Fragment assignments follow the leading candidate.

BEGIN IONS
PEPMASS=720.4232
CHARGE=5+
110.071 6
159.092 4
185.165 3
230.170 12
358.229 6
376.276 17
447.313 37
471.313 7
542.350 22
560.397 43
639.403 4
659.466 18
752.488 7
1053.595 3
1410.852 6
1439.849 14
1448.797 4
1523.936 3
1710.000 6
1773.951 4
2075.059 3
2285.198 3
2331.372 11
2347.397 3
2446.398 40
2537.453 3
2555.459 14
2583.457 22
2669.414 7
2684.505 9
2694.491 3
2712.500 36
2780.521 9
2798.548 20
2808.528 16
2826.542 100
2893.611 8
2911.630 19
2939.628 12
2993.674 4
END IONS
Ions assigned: 110.07 (imm(H)), 159.09 (imm(W)), 230.17 (cleaved tag), 358.23 (b(1)), 376.28 (y(1)), 447.31 (y(2)), 471.31 (b(2)), 542.35 (b(3)), 560.40 (y(3)), 639.40 (b(4)), 659.47 (y(4)), 752.49 (b(5)), 1053.60 (b(7)), 1410.85 (b(8)), 1523.94 (b(9)), 1710.00 (b(11)), 2331.37 (b(14)), 2446.40 (b(15)), 2555.46 (a(16)), 2583.46 (b(16)), 2684.51 (a(17)), 2694.49 (b(17)-H2O), 2712.50 (b(17)), 2798.55 (a(18)), 2808.53 (b(18)-H2O), 2826.54 (b(18)), 2911.63 (a(19)), 2939.63 (b(19))
ID: [TMT6plex]-QLAPIWDK[TMT6plex]LGETYK[TMT6plex]DHENIVIAK[TMT6plex], 99%
Modified residues: a TMT 6/10/11-plex tag on the N-terminus, a TMT 6/10/11-plex tag on K8, a TMT 6/10/11-plex tag on K14 and a TMT 6/10/11-plex tag on K23
Share of listed intensity explained: 88%
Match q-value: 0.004
Source protein: Protein disulfide-isomerase (P4HB, P07237)
Species: Homo sapiens
Residues the ladder does not order: W6-D7, G10-E11, T12-K14

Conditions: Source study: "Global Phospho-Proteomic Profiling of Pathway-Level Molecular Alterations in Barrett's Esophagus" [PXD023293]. The sample comes from Homo sapiens. Enzymatic digestion was performed using trypsin. Tandem mass spectra were obtained on Q Exactive HF-X. These are deconvoluted peaks, so an ion of higher charge, the precursor included, can appear at its 1+ m/z.